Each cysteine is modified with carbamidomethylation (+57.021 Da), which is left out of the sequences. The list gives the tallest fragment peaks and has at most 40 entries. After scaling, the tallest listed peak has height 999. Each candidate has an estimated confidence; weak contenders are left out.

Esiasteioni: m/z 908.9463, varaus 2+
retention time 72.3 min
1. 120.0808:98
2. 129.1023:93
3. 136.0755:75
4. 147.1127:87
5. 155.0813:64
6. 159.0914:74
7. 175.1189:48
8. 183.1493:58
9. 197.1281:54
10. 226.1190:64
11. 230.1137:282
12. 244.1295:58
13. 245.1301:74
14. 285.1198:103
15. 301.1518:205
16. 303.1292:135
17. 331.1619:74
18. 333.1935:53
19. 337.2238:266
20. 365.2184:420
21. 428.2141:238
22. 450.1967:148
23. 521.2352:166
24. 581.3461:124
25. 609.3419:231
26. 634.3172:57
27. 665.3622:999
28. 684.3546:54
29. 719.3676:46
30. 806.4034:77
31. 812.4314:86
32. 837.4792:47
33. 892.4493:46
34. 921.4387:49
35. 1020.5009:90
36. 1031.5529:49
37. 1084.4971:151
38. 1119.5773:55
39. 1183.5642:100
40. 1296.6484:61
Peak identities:
| m/z | ion |
|---|---|
| 147.11 | y(1) +K |
| 719.37 | y(6) |
| 806.40 | y(7) +S |
| 921.44 | y(8) +D |
| 1084.50 | y(9) +Y |
| 1183.56 | y(10) +V |
| 1296.65 | y(11) +L |
| 303.13 | b(3) +[Carbamyl]-TTG |
| 450.20 | b(4) +F |
| 521.24 | b(5) +A |
| 634.32 | b(6) +L |
| 129.10 | y(1)-18 |
| 1020.50 | y(9)-64 |
| 285.12 | b(3)-18 |
| 120.08 | imm F |
| 136.08 | imm Y |
Candidates, best first:
  [Carbamyl]-TTGFALVYDSPEAM[Oxidation]KK 0.85
  something unlisted 0.15
Formula: C80H125N19O27S
Precursor mass error: +3.7 ppm
Intensity explained: 29%
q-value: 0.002
Observed mass: 1815.878 Da
Order not shown by the fragments: T1-G3, P11-K15

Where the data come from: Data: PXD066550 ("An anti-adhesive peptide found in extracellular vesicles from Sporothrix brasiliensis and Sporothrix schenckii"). Biological source: Sporothrix sp. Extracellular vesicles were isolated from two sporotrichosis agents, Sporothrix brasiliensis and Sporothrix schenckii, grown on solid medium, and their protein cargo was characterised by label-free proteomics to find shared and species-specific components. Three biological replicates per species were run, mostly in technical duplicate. The digesting enzyme was trypsin. Fragmentation: HCD; instrument: Orbitrap Exploris 480.